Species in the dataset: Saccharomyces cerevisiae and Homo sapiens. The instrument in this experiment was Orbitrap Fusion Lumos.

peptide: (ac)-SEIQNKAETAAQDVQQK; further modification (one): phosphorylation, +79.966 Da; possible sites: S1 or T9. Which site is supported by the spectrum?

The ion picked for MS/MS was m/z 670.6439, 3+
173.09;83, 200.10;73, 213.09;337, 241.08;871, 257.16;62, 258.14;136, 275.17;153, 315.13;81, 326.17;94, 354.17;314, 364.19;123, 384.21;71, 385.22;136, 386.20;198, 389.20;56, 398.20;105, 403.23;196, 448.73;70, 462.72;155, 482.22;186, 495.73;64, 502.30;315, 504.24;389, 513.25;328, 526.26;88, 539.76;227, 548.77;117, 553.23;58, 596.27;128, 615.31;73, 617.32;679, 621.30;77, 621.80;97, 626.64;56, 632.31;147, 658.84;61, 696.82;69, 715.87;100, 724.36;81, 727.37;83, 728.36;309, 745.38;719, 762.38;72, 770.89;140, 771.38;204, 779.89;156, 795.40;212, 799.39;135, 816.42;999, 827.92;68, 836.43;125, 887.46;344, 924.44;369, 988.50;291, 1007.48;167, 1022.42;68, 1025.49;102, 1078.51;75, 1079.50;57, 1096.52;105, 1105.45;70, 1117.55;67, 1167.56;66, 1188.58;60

The modification is on S1: (ac)-S(ph)EIQNKAETAAQDVQQK. Judged by y14^2+ at 779.89, y15^2+ at 836.43 and y9 at 988.50, the fit is to S1 and not to T9.

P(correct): 99%
Interpreted peaks: 173.09 [int TA], 200.10 [int AQ], 241.08 [b2-98], 257.16 [y2-18], 258.14 [y2-17], 275.17 [y2], 315.13 [int AQD], 354.17 [b3-98], 364.19 [y6-18^2+], 385.22 [y3-18], 386.20 [y3-17], 398.20 [b7-98^2+], 403.23 [y3], 462.72 [b8-98^2+], 482.22 [b4-98], 502.30 [y4], 513.25 [b9-98^2+], 548.77 [b10-98^2+], 553.23 [b9-18^2+], 596.27 [b5-98], 617.32 [y5], 658.84 [y12^2+], 715.87 [y13^2+], 724.36 [b6-98], 727.37 [y6-18], 728.36 [y6-17], 745.38 [y6], 770.89 [y14-18^2+], 771.38 [y14-17^2+], 779.89 [y14^2+], 795.40 [b7-98], 799.39 [y7-17], 816.42 [y7], 827.92 [y15-17^2+], 836.43 [y15^2+], 887.46 [y8], 924.44 [b8-98], 988.50 [y9], 1022.42 [b8], 1025.49 [b9-98], 1096.52 [b10-98], 1105.45 [b9-18], 1117.55 [y10], 1167.56 [b11-98], 1188.58 [y11]